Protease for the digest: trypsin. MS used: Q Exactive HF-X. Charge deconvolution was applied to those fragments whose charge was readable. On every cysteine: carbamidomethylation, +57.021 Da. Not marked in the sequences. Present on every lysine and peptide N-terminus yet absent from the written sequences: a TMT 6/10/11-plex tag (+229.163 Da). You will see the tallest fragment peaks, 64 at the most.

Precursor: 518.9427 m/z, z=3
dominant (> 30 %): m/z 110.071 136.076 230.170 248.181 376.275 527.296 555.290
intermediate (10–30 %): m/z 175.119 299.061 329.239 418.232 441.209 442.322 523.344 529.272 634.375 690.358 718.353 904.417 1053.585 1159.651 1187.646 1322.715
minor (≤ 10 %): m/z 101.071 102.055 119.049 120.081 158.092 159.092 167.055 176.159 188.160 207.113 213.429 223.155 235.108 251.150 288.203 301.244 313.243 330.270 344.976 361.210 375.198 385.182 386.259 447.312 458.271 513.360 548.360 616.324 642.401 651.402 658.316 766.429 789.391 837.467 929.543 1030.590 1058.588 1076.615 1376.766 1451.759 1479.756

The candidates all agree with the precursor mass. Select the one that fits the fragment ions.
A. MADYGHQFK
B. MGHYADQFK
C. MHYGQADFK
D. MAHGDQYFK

Option B. Matches among the b and y ions: 5 for A, 11 for B, 6 for C and 3 for D.

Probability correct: 99%
Interpreted peaks: [(376.28, "y1"), (523.34, "y2"), (651.40, "y3"), (766.43, "y4"), (837.47, "y5"), (361.21, "b1"), (418.23, "b2"), (555.29, "b3"), (718.35, "b4"), (789.39, "b5"), (904.42, "b6"), (634.38, "y3-NH3"), (527.30, "a3"), (690.36, "a4"), (207.11, "int(YA-CO)"), (235.11, "int(YA)"), (101.07, "Q immonium"), (110.07, "H immonium"), (120.08, "F immonium"), (136.08, "Y immonium"), (230.17, "intact tag")]